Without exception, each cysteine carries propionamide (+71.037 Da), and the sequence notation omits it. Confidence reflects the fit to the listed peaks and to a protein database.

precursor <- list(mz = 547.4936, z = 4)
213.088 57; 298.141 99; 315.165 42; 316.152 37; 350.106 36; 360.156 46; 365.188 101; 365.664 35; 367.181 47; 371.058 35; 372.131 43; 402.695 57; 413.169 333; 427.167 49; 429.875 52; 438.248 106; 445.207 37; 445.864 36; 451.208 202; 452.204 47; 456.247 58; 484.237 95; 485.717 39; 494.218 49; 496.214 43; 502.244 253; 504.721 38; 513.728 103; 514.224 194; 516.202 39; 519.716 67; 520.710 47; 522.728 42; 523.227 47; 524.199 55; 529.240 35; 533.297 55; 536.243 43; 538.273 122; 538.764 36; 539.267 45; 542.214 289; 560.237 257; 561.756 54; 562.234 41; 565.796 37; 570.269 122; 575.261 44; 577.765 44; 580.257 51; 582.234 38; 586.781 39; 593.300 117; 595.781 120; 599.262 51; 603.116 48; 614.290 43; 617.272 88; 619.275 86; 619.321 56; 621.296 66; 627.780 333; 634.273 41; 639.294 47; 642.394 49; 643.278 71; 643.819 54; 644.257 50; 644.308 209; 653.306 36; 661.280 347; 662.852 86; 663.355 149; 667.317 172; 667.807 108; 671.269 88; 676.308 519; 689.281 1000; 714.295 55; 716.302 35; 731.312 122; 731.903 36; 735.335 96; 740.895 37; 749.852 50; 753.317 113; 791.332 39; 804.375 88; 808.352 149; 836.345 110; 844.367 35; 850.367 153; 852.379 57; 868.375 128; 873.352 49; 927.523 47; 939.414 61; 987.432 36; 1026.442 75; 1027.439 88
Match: FPAEDEFPDLSAHNN(+0.98)HM(+15.99)AK
Estimated probability: 90%
Close rivals: FPAEDEFPDLSAHN(+0.98)NHM(+15.99)AK (10%)
Positional isomers that this scan does not fully resolve.
Molecular formula: C95H135N25O33S; Mass error: +3.6 ppm; Matched intensity: 64%; Cleavages seen: 13 of 18; Observed mass: 2185.945 Da
Identified fragments, assuming the first: b6 (689.281) | y12++ (676.308) | a6 (661.280) | y11++ (627.780) | int. PAED (413.169) | int. PAEDE (542.214) | b5 (560.237) | y4 (502.244) | y12-CH4SO++ (644.308) | y12+++ (451.208) | y6-CH4SO (667.317) | a7 (808.352) | y7 (868.375) | y10++ (570.269) | y10-CH4SO++ (538.273) | y6 (731.312) | y11-CH4SO++ (595.781) | b7 (836.345) | y4-CH4SO (438.248) | y9++ (513.728) | y3 (365.188) | int. PAE (298.141) | y4-H2O (484.237) | y5 (617.272) | b6-H2O (671.269) | y9 isotope (1027.439) | y7-CH4SO (804.375) | y11-NH3++ (619.275) | y9 (1026.442) | y8 (939.414) | int. PD (213.088) | y6-NH3 (714.295) | y10-NH3++ (561.756) | y13++ (749.852) | int. FPD (360.156) | y9-H2O++ (504.721) | b4 (445.207) | int. DLS (316.152)

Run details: Species: Homo sapiens. Protein cleavage by trypsin. MS/MS acquired on timsTOF Pro.